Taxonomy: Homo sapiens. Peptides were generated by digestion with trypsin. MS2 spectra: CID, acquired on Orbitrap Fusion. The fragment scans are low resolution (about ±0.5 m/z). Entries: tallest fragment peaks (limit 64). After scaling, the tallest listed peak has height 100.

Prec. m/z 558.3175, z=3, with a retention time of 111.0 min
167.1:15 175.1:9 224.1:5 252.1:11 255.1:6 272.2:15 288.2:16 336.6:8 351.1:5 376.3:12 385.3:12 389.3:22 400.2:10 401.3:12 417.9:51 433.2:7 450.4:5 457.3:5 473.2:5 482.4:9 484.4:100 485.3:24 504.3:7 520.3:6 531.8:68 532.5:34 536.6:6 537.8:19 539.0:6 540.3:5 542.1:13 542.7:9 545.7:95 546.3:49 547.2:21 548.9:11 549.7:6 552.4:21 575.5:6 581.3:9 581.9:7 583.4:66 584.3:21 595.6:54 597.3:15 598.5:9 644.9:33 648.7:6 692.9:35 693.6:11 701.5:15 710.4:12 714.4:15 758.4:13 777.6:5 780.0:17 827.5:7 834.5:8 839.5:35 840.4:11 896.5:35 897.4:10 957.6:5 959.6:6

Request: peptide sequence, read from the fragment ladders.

The precursor appears at m/z 558.3175 with charge 3+; its neutral mass is 1671.931 Da.

y series from the C-terminal end, starting value H2O + H+ (19.018):
y1 175.1: +156.1 = R
y2 272.2: +97.1 = P
y3 385.3: +113.1 = L/I
y4 484.4: +99.1 = V
y5 583.4: +99.0 = V
y6 777.6: +194.2 = H(+57.02)
y7 834.5: +56.9 = G
From the last y ion to the intact peptide (MH+): 838.4 = a gap that this step does not resolve

b ions, from the N-terminus, starting at a proton (1.007):
b2 450.4: +449.4 = possibly G + Y, after taking off the terminal +229.16 (order not shown)
b3 597.3: +146.9 = F
b4 710.4: +113.1 = L/I
b5 839.5: +129.1 = E
b6 896.5: +57.0 = G

Result: [449.4]FLEGH(cam)VVLPR, incomplete where a mass is shown. L = Leu or Ile.

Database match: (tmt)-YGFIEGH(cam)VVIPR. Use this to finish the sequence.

449.4 Da is (tmt)-YG, whose residues add up to 449.248.
Peptide mass: 1671.930 Da (calculated).

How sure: fairly high, 90%
Labelled peaks: y1 (175.1), y2 (272.2), y3 (385.3), y4 (484.4), y5 (583.4), y6 (777.6), y6++ (389.3), y7 (834.5), y7++ (417.9), y8++ (482.4), b2 (450.4), b3 (597.3), b4 (710.4), b5 (839.5), b6 (896.5), b7++ (545.7), b8++ (595.6), b9++ (644.9), b10++ (701.5), y2-NH3 (255.1), p-H2O+++ (552.4), y4 isotope (485.3), y5 isotope (584.3), b5 isotope (840.4), b6 isotope (897.4)